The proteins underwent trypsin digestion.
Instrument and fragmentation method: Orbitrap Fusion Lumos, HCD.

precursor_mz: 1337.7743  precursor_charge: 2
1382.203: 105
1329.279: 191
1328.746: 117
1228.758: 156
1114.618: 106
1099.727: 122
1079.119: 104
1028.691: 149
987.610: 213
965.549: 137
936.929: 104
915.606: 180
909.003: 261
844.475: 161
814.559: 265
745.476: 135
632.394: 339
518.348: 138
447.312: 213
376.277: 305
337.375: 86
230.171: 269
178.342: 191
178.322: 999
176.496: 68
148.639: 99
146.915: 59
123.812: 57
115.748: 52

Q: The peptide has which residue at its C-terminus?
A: Lysine (K).

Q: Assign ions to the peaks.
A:
y1: 376.277
y2: 447.312
y3: 518.348
y4: 632.394
y5: 745.476
y7: 987.610
b3: 814.559
b4: 915.606
b5: 1028.691
b6: 1099.727
b7: 1228.758
b11^2: 844.475
b12^2: 909.003
b13^2: 965.549
b15^2: 1079.119
b16^2: 1114.618
p-18^2: 1328.746
p-17^2: 1329.279
whole tag: 230.171

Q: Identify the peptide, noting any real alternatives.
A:
1) [+229.1629]-NIK[+229.1629]TIAEC[+57.0215]LADELINAAK[+229.1629] - secure

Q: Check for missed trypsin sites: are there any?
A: 1, located after K3.

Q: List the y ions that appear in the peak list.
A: y1, y2, y3, y4, y5 and y7.

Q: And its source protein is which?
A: Small ribosomal subunit protein uS7 (RPS5, P46782), residues 165 to 182.

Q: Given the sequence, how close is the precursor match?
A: The theoretical value, m/z 1337.7745, yields a relative error of -0.1 ppm.